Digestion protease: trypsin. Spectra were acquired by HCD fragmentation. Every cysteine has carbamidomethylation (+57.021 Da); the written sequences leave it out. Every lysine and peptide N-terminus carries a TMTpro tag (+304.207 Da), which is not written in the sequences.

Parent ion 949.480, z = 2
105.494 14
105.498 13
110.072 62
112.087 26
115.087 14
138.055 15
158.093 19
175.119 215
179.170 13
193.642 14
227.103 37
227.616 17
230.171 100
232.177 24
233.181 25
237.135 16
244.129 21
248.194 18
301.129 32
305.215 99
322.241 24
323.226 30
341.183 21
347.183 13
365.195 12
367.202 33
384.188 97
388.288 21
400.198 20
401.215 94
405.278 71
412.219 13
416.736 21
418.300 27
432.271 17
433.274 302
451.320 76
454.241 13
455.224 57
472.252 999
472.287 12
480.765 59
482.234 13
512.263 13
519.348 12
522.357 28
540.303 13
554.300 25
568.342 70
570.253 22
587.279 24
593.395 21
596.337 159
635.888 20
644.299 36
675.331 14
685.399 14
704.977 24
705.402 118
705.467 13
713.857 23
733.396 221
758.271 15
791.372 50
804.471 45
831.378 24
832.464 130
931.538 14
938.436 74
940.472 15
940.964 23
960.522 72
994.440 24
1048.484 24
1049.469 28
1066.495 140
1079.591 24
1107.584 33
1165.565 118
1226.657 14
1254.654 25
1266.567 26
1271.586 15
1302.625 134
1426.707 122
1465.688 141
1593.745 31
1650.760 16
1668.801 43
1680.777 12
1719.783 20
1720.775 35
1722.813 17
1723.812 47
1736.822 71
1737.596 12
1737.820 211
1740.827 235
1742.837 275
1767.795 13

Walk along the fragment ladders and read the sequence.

The neutral mass of the precursor (m/z 949.480, 2+) is 1896.945 Da.

y ladder (C-terminus first), start = water + proton (19.018):
y1 175.119: +156.101 = R
y3 401.215: +226.096 = a gap that may be E + P (this step gives no order)
y4 472.252: +71.037 = A
y5 587.279: +115.027 = D
y6 644.299: +57.020 = G
y7 791.372: +147.073 = F
y8 938.436: +147.064 = F
y9 1066.495: +128.059 = Q
y10 1165.565: +99.070 = V
y11 1302.625: +137.060 = H
y12 1465.688: +163.063 = Y
Delta (MH+ - last y): 432.26 = Q with the terminal +304.21

The b ladder begins at 1.007 (a proton) and is read from the N-terminus:
b1 433.274: +432.267 = Q with the terminal +304.21
b2 596.337: +163.063 = Y
b3 733.396: +137.059 = H
b4 832.464: +99.068 = V
b5 960.522: +128.058 = Q
b6 1107.584: +147.062 = F
b7 1254.654: +147.070 = F
b9 1426.707: +172.053 = a gap that may be D + G (this step gives no order)

What the steps support is QYHVQFFGDA(226.096 Da)R; they leave the rest open.

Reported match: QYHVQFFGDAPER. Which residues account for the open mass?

The gap of 226.096 is PE, calculated 226.095.
Total: 1896.944 Da calculated, 1896.945 Da from the precursor.

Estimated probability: 99%
Peak assignments:
| m/z | ion |
|---|---|
| 110.072 | immonium H |
| 112.087 | immonium R-NH3 |
| 158.093 | y1-NH3 |
| 175.119 | y1 |
| 227.103 | internal PE |
| 237.135 | internal HV |
| 301.129 | internal YH |
| 305.215 | intact tag |
| 365.195 | internal HVQ |
| 384.188 | y3-NH3 |
| 400.198 | internal YHV |
| 401.215 | y3 |
| 405.278 | a1 |
| 433.274 | b1 |
| 454.241 | y4-H2O |
| 455.224 | y4-NH3 |
| 472.252 | y4 |
| 512.263 | internal HVQF |
| 554.300 | b6 2+ |
| 568.342 | a2 |
| 570.253 | y5-NH3 |
| 587.279 | y5 |
| 596.337 | b2 |
| 644.299 | y6 |
| 705.402 | a3 |
| 713.857 | b9 2+ |
| 733.396 | b3 |
| 791.372 | y7 |
| 804.471 | a4 |
| 832.464 | b4 |
| 938.436 | y8 |
| 940.472 | p-H2O 2+ |
| 940.964 | p-NH3 2+ |
| 960.522 | b5 |
| 1048.484 | y9-H2O |
| 1049.469 | y9-NH3 |
| 1066.495 | y9 |
| 1079.591 | a6 |
| 1107.584 | b6 |
| 1165.565 | y10 |
| 1226.657 | a7 |
| 1254.654 | b7 |
| 1302.625 | y11 |
| 1426.707 | b9 |
| 1465.688 | y12 |